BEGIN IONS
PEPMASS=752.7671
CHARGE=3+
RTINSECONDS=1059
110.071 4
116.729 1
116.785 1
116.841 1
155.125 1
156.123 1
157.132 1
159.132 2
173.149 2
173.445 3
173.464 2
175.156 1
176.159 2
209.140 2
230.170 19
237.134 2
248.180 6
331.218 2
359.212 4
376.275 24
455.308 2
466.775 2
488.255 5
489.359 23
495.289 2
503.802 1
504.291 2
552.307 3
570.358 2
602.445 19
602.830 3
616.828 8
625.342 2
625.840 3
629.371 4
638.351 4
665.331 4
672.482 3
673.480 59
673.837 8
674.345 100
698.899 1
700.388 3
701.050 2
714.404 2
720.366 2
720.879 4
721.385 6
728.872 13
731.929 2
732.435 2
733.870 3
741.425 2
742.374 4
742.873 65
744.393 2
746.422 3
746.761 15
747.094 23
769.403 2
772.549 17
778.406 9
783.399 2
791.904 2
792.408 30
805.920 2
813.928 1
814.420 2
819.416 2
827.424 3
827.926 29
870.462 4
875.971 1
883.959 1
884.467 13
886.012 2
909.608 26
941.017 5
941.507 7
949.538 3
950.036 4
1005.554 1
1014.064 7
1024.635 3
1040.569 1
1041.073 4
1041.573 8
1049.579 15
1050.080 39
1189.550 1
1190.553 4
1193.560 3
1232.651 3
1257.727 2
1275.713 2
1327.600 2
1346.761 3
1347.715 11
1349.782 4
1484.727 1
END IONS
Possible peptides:
1. (+229.16)-EESK(+229.16)GNEDHVAIIK(+229.16), probability 99%
Mods: a TMT 6/10/11-plex tag on the N-terminus, a TMT 6/10/11-plex tag on K4 and a TMT 6/10/11-plex tag on K14
Chemical formula: C90[13C]12H169N22[15N]3O31
Calculated monoisotopic mass: 2255.2730 Da
Precursor error: +2.9 ppm
Matched intensity: 68%
Bond coverage: 12 of 13
Neutral mass: 2255.279 Da
Residues the ladder does not order: S3-K4
Annotation:
674.345  b8 2+
742.873  b9 2+
673.480  y4
792.408  b10 2+
827.926  b11 2+
909.608  y6
376.275  y1
747.094  parent-NH3 3+
489.359  y2
602.445  y3
230.170  cleaved tag
772.549  y5
746.761  parent-H2O 3+
884.467  b12 2+
616.828  b7 2+
488.255  b2
941.017  b13 2+
359.212  b1
950.036  y13 2+ iso1
665.331  b8-H2O 2+
110.071  Imm-H
733.870  b9-H2O 2+
552.307  b6 2+
949.538  y13 2+
1024.635  y7
1232.651  b7
466.775  b4 2+
455.308  y6 2+
237.134  int(HV)
819.416  b11-NH3 2+
209.140  int(HV-CO)
783.399  b10-H2O 2+
331.218  a1
495.289  b5 2+
1484.727  b9

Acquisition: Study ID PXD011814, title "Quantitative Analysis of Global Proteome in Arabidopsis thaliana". Organism(s): Arabidopsis thaliana. Sample details: material: seedling. Enzymatic digestion was performed using trypsin. Instrument: Q Exactive; fragmentation: HCD.